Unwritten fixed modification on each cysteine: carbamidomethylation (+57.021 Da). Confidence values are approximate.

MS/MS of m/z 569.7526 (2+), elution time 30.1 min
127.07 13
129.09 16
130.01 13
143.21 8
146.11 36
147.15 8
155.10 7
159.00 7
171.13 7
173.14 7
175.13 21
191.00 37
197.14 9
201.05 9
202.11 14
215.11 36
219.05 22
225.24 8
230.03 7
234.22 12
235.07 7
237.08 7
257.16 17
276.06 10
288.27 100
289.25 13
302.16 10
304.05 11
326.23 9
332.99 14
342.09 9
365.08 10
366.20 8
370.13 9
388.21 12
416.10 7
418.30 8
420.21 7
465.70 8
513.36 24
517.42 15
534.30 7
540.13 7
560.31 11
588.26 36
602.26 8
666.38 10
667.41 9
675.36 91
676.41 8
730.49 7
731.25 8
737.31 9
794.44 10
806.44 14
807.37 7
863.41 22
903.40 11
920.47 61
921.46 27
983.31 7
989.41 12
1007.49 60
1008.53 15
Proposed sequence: MSGGMSANDLR
Confidence: 99%
Runners-up: n/a
Formula: C43H75N15O17S2 | Matched intensity: 55% | Cleavages seen: 9 of 10 | Protein: Alanine--tRNA ligase (alaS, A0QWQ4) | Residues the ladder does not order: N8-D9
Fragment matches:
m/z 288.27: y2
m/z 675.36: y6
m/z 920.47: y9
m/z 1007.49: y10
m/z 191.00: a2
m/z 588.26: y5
m/z 921.46: y9 iso1
m/z 219.05: b2
m/z 863.41: y8
m/z 175.13: y1
m/z 1008.53: y10 iso1
m/z 517.42: y4
m/z 332.99: b4
m/z 806.44: y7
m/z 989.41: y10-H2O
m/z 903.40: y9-NH3
m/z 276.06: b3
m/z 201.05: b2-H2O
m/z 676.41: y6 iso1
m/z 807.37: y7 iso1

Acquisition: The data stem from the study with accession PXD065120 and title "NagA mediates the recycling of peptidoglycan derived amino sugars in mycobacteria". Source organism: Mycolicibacterium smegmatis. Peptides were produced with trypsin as the protease. Instrument used: Orbitrap Fusion. Fragments were measured at unit resolution, so match them within 0.5 m/z.